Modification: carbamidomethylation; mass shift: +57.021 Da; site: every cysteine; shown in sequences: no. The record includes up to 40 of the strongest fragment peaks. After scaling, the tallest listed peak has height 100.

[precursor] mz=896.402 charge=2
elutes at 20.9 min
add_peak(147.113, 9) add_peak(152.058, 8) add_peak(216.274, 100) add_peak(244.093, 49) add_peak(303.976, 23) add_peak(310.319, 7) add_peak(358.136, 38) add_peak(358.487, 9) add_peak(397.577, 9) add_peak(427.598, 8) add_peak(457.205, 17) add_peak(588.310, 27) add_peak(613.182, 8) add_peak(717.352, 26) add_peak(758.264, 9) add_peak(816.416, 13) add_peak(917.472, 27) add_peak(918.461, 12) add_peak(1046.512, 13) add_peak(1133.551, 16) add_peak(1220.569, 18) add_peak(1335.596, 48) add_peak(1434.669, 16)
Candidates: {"NENVDSSETVENQQAK": 0.99}
Modified residues: none | Explained intensity: 62% | Protein match: SPARC-like protein 1 (SPARCL1, Q3SYW7) | Position in protein: 383-398 | Taxon: Bos taurus | Measured neutral mass: 1790.789 Da | Order taken from the database: N1-E2, N12-A15
Fragment matches: 147.113 (y1); 244.093 (b2); 358.136 (b3); 457.205 (b4); 588.310 (y5); 717.352 (y6); 816.416 (y7); 917.472 (y8); 1046.512 (y9); 1133.551 (y10); 1220.569 (y11); 1335.596 (y12); 1434.669 (y13)

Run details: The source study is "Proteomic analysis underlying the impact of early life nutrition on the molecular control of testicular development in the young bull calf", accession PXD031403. The sample derives from Bos taurus. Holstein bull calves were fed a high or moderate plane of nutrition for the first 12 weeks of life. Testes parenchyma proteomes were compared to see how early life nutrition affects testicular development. Proteins were proteolysed with trypsin. Instrument used: Q Exactive. Fragmentation used: HCD.